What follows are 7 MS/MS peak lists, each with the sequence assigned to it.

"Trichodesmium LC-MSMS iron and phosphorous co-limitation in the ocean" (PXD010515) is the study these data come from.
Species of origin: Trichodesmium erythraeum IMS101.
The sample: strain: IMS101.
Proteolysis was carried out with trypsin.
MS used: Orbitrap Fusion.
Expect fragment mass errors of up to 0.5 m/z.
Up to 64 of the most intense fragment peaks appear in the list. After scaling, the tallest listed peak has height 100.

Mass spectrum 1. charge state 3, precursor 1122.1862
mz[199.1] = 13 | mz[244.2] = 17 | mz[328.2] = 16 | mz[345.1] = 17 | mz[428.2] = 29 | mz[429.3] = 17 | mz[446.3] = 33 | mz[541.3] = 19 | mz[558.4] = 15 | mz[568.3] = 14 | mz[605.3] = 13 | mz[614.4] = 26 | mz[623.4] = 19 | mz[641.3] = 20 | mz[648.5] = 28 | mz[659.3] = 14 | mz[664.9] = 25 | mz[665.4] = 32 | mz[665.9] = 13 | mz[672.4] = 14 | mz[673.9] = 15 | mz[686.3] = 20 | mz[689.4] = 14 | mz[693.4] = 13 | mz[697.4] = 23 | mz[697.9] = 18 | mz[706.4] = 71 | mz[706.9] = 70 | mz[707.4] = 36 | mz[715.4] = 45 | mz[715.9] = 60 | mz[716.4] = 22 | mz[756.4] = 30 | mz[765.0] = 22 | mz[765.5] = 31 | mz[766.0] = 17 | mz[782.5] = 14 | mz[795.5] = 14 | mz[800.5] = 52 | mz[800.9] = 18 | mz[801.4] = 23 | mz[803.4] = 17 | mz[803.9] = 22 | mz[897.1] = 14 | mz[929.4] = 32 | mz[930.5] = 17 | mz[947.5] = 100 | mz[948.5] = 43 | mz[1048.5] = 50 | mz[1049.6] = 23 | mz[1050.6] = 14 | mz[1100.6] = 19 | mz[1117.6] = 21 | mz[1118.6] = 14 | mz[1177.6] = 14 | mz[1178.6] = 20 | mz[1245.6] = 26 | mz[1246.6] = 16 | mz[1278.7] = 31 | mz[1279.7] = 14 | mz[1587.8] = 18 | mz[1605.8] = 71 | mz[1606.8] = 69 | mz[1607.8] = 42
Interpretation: ETNTPKEESTQTTVAAAPTETETPSDSSETPK (confidence 0.90)
Share of listed intensity explained: 47%; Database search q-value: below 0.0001; From protein: Uncharacterized protein (Tery_3548, Q10YP0)
Identified fragments: 244.2 -> y2, 648.5 -> y6, 947.5 -> y9, 1048.5 -> y10, 1177.6 -> y11, 1278.7 -> y12, 1605.8 -> y15, 803.4 -> y15++, 345.1 -> b3, 446.3 -> b4, 800.5 -> b7, 1117.6 -> b10, 1245.6 -> b11, 623.4 -> b11++, 673.9 -> b12++, 1587.8 -> y15-H2O, 428.2 -> b4-H2O, 782.5 -> b7-H2O, 1100.6 -> b10-NH3, 328.2 -> b3-NH3 or y3-NH3, 929.4 -> b8 or b18++, 948.5 -> y9 13C, 1049.6 -> y10 13C, 1118.6 -> b10 13C, 1246.6 -> b11 13C, 1279.7 -> y12 13C, 1606.8 -> y15 13C

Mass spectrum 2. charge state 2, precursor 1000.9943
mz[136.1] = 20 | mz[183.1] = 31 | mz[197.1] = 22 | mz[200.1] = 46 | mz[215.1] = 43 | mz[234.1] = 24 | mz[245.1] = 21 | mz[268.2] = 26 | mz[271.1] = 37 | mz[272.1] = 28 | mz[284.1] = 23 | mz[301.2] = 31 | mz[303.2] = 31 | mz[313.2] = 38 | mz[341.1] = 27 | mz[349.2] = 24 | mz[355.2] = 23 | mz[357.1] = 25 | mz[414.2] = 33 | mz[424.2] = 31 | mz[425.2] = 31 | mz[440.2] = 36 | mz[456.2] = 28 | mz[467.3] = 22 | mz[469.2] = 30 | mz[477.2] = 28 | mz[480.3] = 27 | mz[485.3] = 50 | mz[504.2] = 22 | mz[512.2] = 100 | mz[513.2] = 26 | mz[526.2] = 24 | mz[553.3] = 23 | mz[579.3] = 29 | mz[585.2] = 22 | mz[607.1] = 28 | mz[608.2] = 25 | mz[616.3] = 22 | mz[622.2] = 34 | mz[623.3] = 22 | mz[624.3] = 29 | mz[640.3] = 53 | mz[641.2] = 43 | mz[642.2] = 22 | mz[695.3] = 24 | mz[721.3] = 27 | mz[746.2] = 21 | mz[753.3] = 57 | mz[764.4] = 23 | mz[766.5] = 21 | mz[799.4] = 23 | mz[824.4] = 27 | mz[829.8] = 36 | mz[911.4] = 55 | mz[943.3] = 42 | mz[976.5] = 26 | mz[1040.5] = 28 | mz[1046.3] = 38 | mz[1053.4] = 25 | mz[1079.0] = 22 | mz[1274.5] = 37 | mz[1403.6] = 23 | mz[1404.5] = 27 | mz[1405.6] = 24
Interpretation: LTAQALEAYESALQYDSK (confidence 0.99)
Share of listed intensity explained: 34%; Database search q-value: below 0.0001; From protein: TPR repeat (Tery_1883, Q114D5)
Identified fragments: 234.1 -> y2, 349.2 -> y3, 512.2 -> y4, 640.3 -> y5, 753.3 -> y6, 824.4 -> y7, 911.4 -> y8, 1040.5 -> y9, 1274.5 -> y11, 1403.6 -> y12, 215.1 -> b2, 414.2 -> b4, 485.3 -> b5, 197.1 -> b2-H2O, 268.2 -> b3-H2O, 467.3 -> b5-H2O, 136.1 -> Imm-Y, 513.2 -> y4 13C

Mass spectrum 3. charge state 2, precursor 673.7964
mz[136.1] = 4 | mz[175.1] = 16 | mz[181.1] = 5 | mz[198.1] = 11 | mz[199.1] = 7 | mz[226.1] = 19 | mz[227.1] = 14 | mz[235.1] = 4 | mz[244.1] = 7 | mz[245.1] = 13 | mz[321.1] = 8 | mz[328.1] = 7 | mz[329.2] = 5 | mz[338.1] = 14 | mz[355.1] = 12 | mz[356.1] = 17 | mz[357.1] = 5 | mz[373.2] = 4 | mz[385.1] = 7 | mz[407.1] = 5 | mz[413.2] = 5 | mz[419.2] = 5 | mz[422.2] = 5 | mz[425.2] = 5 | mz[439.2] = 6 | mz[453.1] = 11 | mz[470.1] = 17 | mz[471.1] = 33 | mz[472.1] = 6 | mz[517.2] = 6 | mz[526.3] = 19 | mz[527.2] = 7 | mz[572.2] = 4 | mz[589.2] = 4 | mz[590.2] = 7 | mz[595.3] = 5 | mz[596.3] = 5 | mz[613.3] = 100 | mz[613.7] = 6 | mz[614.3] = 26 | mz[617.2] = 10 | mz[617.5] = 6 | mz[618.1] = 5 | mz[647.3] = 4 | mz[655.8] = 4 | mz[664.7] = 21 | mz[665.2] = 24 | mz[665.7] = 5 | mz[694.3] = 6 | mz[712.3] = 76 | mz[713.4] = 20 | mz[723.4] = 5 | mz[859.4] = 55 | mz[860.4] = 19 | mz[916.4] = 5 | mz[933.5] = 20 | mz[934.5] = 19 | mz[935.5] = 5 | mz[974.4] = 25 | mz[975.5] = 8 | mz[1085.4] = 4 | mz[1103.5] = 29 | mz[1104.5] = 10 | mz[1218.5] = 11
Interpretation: QDEDFVSSTYR (confidence 0.99)
Share of listed intensity explained: 69%; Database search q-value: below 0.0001; From protein: Pyruvate dehydrogenase E1 component subunit alpha (pdhA, Q10UV4)
Identified fragments: 175.1 -> y1, 338.1 -> y2, 439.2 -> y3, 526.3 -> y4, 613.3 -> y5, 712.3 -> y6, 859.4 -> y7, 974.4 -> y8, 1103.5 -> y9, 1218.5 -> y10, 244.1 -> b2, 373.2 -> b3, 321.1 -> y2-NH3, 422.2 -> y3-NH3, 595.3 -> y5-H2O, 694.3 -> y6-H2O, 1085.4 -> y9-H2O, 226.1 -> b2-H2O, 355.1 -> b3-H2O, 356.1 -> b3-NH3, 470.1 -> b4-H2O, 471.1 -> b4-NH3, 617.2 -> b5-H2O, 664.7 -> prec-H2O++, 136.1 -> Imm-Y, 357.1 -> b3-NH3 13C, 472.1 -> b4-NH3 13C, 527.2 -> y4 13C, 713.4 -> y6 13C, 860.4 -> y7 13C, 975.5 -> y8 13C, 1104.5 -> y9 13C

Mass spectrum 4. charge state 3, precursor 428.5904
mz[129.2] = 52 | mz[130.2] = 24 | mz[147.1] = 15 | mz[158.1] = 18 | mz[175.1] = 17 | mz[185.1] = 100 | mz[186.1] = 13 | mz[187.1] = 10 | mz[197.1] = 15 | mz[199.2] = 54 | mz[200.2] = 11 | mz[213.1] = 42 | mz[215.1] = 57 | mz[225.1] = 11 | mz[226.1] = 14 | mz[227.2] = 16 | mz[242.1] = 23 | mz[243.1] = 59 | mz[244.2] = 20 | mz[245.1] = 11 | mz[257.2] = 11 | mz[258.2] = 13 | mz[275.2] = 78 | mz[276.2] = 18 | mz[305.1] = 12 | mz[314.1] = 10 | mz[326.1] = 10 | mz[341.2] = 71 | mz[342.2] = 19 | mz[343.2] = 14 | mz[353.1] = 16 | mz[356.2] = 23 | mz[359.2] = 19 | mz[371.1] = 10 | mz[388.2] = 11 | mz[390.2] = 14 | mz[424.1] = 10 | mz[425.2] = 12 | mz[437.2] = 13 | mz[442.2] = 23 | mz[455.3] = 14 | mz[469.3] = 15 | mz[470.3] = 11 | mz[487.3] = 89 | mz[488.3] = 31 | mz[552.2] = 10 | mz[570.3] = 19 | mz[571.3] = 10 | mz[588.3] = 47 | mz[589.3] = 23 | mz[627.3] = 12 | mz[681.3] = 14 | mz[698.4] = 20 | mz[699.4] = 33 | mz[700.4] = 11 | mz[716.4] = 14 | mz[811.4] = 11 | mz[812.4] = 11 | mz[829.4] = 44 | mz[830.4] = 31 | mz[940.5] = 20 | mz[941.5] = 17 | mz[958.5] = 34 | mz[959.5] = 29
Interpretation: VLIELQTPDKK (confidence 0.99)
Share of listed intensity explained: 39%; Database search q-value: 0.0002; From protein: DUF3155 domain-containing protein (Tery_3913, Q10XS9)
Identified fragments: 147.1 -> y1, 275.2 -> y2, 390.2 -> y3, 487.3 -> y4, 588.3 -> y5, 716.4 -> y6, 359.2 -> y6++, 829.4 -> y7, 958.5 -> y8, 213.1 -> b2, 455.3 -> b4, 257.2 -> y2-H2O, 258.2 -> y2-NH3, 469.3 -> y4-H2O, 812.4 -> y7-NH3, 185.1 -> a2, 488.3 -> y4 13C, 589.3 -> y5 13C

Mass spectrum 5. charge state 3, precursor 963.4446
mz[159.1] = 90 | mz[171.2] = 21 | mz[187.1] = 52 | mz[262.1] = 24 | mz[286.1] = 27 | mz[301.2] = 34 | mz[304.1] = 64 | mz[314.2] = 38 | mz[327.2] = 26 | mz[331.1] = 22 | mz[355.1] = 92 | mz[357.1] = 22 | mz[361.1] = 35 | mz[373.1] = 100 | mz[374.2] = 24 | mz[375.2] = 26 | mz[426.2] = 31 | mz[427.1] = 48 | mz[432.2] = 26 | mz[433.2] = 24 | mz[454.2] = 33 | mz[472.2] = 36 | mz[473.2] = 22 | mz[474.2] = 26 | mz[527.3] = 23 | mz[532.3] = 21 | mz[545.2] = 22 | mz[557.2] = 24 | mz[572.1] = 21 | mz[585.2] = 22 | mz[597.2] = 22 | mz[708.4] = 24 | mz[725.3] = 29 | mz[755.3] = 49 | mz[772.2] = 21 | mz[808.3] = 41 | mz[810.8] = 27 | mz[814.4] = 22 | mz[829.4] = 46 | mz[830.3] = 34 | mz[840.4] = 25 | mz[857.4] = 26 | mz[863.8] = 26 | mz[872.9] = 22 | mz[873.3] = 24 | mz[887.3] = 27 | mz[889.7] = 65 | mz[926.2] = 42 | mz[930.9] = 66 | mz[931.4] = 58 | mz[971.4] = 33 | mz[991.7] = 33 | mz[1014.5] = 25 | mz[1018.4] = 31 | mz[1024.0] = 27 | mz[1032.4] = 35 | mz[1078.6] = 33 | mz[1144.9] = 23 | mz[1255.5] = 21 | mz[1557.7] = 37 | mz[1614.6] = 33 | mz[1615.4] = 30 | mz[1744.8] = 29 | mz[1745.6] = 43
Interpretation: EGWVLTC(cam)VAKPTSDC(cam)TINTHQEDNL (confidence 0.90)
Share of listed intensity explained: 30%; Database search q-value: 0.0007; From protein: Ferredoxin (2Fe-2S) (Tery_0914, Q117L1)
Identified fragments: 361.1 -> y3, 755.3 -> y6, 1744.8 -> y15, 873.3 -> y15++, 187.1 -> b2, 373.1 -> b3, 472.2 -> b4, 585.2 -> b5, 863.8 -> y15-H2O++, 355.1 -> b3-H2O, 454.2 -> b4-H2O, 1255.5 -> b22-H2O++, 557.2 -> a5, 159.1 -> Imm-W, 374.2 -> b3 13C

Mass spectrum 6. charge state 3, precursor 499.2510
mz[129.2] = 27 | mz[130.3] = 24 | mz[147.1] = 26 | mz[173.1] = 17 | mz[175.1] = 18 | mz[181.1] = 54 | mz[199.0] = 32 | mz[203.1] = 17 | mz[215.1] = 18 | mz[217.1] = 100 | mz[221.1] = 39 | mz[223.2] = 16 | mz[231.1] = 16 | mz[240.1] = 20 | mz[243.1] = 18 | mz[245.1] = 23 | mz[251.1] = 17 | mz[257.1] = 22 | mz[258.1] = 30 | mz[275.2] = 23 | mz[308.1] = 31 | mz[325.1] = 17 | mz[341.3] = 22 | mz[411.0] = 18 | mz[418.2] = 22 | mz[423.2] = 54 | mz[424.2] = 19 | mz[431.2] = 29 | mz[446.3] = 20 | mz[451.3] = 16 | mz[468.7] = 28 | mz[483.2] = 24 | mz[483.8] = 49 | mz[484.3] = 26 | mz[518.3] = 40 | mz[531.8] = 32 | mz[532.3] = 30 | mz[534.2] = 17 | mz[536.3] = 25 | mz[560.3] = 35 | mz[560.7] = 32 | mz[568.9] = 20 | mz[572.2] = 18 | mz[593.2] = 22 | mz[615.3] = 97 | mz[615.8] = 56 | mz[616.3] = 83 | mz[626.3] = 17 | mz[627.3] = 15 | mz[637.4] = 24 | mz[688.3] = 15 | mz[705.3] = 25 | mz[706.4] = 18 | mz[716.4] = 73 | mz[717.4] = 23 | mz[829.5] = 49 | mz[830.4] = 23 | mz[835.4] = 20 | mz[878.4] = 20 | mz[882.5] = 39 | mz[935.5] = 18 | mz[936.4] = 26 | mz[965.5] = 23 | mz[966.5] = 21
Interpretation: DEDGIHITPSGVQK (confidence 0.99)
Share of listed intensity explained: 37%; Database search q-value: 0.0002; From protein: Methylthioribulose 1-phosphate dehydratase (Tery_4305, Q10WS4)
Identified fragments: 147.1 -> y1, 275.2 -> y2, 431.2 -> y4, 518.3 -> y5, 615.3 -> y6, 308.1 -> y6++, 716.4 -> y7, 829.5 -> y8, 483.8 -> y9++, 568.9 -> y11++, 626.3 -> y12++, 418.2 -> y12+++, 245.1 -> b2, 257.1 -> y2-H2O, 258.1 -> y2-NH3, 217.1 -> a2, 717.4 -> y7 13C, 830.4 -> y8 13C

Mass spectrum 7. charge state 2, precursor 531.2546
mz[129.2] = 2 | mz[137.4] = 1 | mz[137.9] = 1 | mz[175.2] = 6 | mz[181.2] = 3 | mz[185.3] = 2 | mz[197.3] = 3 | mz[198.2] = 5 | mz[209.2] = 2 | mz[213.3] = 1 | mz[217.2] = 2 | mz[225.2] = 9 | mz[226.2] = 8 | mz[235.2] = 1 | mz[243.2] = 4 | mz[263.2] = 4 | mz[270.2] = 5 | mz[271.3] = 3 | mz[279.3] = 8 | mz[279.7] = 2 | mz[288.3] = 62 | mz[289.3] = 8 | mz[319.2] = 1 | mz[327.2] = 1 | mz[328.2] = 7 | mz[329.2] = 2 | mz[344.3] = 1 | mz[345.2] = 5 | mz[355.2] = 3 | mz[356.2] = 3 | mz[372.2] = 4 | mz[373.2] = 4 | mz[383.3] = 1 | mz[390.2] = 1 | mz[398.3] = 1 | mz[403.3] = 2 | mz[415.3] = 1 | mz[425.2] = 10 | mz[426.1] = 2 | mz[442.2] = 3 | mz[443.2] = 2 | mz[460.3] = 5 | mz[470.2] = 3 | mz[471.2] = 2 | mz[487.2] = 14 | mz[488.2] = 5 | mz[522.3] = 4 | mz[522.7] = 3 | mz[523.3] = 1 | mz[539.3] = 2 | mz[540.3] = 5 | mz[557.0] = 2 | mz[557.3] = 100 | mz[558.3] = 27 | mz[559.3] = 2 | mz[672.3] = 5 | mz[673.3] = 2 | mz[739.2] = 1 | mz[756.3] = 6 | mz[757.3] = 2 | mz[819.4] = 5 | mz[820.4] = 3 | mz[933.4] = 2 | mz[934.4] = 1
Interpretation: QNFDPGDIR (confidence 0.99)
Share of listed intensity explained: 70%; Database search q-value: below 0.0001; From protein: Hemolysin-type calcium-binding region (Tery_0419, Q119E3)
Identified fragments: 175.2 -> y1, 288.3 -> y2, 403.3 -> y3, 460.3 -> y4, 557.3 -> y5, 279.3 -> y5++, 672.3 -> y6, 819.4 -> y7, 933.4 -> y8, 243.2 -> b2, 442.2 -> y4-H2O, 540.3 -> y5-NH3, 225.2 -> b2-H2O, 372.2 -> b3-H2O, 373.2 -> b3-NH3, 487.2 -> b4-H2O, 756.3 -> b7-H2O, 522.3 -> prec-H2O++, 558.3 -> y5 13C, 673.3 -> y6 13C, 820.4 -> y7 13C, 934.4 -> y8 13C